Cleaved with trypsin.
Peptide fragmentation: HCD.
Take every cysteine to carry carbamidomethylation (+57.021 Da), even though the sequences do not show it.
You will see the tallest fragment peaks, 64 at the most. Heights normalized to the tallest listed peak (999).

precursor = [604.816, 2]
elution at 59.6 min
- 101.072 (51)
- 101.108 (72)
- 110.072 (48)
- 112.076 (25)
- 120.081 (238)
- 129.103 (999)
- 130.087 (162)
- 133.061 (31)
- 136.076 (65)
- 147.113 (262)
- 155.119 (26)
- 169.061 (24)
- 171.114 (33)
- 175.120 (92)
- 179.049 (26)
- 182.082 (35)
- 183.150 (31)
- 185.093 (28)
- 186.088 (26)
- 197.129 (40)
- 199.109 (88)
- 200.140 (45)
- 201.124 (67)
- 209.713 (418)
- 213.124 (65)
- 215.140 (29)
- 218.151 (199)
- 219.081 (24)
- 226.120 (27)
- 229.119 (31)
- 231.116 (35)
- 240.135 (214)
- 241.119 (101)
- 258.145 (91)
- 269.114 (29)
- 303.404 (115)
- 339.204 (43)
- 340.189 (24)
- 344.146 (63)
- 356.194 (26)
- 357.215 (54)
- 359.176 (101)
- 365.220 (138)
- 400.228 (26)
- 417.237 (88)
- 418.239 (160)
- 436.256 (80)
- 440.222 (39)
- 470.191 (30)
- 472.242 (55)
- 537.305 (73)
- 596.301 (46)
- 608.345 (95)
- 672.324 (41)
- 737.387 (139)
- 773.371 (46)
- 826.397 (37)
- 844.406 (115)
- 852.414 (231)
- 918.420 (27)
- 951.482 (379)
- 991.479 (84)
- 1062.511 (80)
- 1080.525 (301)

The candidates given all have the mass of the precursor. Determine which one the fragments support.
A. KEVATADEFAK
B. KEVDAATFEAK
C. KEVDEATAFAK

Option C: KEVDEATAFAK.

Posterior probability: 99%
Fragment ions: 101.108 -> a1 | 120.081 -> imm F | 129.103 -> y1-H2O | 130.087 -> y1-NH3 | 147.113 -> y1 | 200.140 -> y2-H2O | 201.124 -> y2-NH3 | 218.151 -> y2 | 229.119 -> int. EV | 240.135 -> b2-H2O | 241.119 -> b2-NH3 | 258.145 -> b2 | 339.204 -> b3-H2O | 340.189 -> b3-NH3 | 344.146 -> int. EVD | 357.215 -> b3 | 365.220 -> y3 | 436.256 -> y4 | 472.242 -> b4 | 537.305 -> y5 | 596.301 -> precursor-NH3^2 | 608.345 -> y6 | 672.324 -> b6 | 737.387 -> y7 | 773.371 -> b7 | 826.397 -> b8-H2O | 844.406 -> b8 | 852.414 -> y8 | 951.482 -> y9 | 991.479 -> b9 | 1062.511 -> b10 | 1080.525 -> y10